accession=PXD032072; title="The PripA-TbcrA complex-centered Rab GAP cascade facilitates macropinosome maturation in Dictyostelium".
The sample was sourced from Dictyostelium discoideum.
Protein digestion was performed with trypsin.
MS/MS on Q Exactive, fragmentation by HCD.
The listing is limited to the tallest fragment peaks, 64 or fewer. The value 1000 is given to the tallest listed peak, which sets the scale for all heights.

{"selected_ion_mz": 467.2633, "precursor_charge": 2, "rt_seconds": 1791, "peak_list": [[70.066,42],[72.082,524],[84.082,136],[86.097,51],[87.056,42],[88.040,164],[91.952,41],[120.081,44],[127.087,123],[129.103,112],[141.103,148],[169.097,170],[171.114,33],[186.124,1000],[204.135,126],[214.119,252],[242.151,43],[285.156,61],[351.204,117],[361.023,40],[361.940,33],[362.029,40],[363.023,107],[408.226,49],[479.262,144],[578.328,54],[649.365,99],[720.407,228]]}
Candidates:
  NVAAVAGFGK (near certain)
Mods: none
Calculated monoisotopic mass: 932.5080 Da
Error: +4.4 ppm
Bonds covered: 7 of 9
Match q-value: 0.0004
Protein: Small ribosomal subunit protein eS30 (rps30-1, Q556Y1)
Protein positions: 44-53
Organism: Dictyostelium discoideum
Peak annotations:
72.082: imm(V)
84.082: imm(K-NH3)
87.056: a1
120.081: imm(F)
129.103: y1-H2O
171.114: internal-VA
186.124: a2
204.135: y2
214.119: b2
242.151: internal-VAA
285.156: b3
351.204: y3
408.226: y4
479.262: y5
578.328: y6
649.365: y7
720.407: y8